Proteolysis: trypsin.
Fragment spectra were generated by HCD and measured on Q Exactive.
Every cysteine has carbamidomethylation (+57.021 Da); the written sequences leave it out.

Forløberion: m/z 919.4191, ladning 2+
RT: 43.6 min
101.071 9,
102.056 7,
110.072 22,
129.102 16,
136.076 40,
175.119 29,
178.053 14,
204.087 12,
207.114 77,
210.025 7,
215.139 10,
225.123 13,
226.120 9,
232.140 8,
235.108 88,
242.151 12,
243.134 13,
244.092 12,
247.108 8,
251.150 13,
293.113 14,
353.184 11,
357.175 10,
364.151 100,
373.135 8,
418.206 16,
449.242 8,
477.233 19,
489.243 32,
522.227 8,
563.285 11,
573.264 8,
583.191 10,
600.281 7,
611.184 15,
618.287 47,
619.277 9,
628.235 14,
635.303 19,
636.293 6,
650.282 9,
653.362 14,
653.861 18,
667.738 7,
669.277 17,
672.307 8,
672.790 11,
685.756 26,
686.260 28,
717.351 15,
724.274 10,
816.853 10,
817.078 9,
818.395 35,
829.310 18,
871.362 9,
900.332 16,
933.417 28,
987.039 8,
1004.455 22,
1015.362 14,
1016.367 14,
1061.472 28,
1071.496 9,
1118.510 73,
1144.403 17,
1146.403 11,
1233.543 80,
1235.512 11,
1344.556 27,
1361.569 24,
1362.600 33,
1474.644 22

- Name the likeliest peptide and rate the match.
  1. AYELQDGGADTVEANER [0.99]

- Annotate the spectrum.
  101.07 (Imm-Q), 102.06 (Imm-E), 136.08 (Imm-Y), 175.12 (y1), 207.11 (a2), 215.14 (internal EL-CO), 225.12 (internal EL-H2O), 235.11 (b2), 242.15 (internal LQ), 243.13 (internal EL), 244.09 (internal QD), 293.11 (internal YE), 357.18 (internal LQD), 364.15 (b3), 418.21 (y3), 449.24 (a4), 477.23 (b4), 489.24 (y4), 600.28 (y5-H2O), 618.29 (y5), 672.31 (y13-H2O++), 672.79 (y13-NH3++), 717.35 (y6), 818.40 (y7), 933.42 (y8), 1004.46 (y9), 1061.47 (y10), 1118.51 (y11), 1233.54 (y12), 1344.56 (y13-NH3), 1361.57 (y13)

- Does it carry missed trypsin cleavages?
  None were missed.

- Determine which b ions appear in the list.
  b2, b3 and b4.

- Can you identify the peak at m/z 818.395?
  Assignment for m/z 818.395: y7, i.e. the last 7 residues (TVEANER), charge 1+.